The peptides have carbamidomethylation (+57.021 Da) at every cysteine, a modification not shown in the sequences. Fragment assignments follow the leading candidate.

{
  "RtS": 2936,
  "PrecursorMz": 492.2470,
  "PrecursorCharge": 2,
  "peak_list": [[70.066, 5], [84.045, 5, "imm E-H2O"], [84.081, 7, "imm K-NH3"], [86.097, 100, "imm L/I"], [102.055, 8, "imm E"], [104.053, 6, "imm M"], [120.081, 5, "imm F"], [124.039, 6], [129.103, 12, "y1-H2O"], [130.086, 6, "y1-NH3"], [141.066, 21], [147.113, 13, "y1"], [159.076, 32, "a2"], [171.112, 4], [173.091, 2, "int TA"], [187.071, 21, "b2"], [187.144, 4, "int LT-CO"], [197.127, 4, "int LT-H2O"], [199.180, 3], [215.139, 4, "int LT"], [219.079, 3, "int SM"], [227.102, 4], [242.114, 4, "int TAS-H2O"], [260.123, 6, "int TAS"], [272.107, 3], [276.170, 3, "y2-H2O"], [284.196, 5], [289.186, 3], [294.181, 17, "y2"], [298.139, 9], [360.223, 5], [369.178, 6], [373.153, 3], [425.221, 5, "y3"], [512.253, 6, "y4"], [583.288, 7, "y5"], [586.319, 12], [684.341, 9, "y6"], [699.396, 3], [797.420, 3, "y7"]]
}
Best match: GELTASMFK
Estimated confidence: 0.99
Elemental formula: C43H70N10O14S
Explained intensity: 76%
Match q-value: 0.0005
Neutral mass: 982.479 Da
Order taken from the database: G1-E2

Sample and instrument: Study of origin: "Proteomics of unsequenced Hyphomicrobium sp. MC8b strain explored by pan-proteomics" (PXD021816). Taxon: Hyphomicrobium sp. MC8b. Differential label-free shotgun proteomics of the unsequenced dichloromethane-degrading bacterium Hyphomicrobium sp. MC8b grown with dichloromethane or methanol as sole carbon source (five biological replicates each in the study), searched against a pan-proteome database of 13 Hyphomicrobium genomes. The aim was to identify proteins needed for dichloromethane degradation, notably the DcmA dehalogenase. Experimental condition: strain: MC8b; material: cells; medium: mineral minimal medium; time: exponential phase; genome: PRJEB40967. Proteolytic enzyme: trypsin. Which instrument? Q Exactive HF.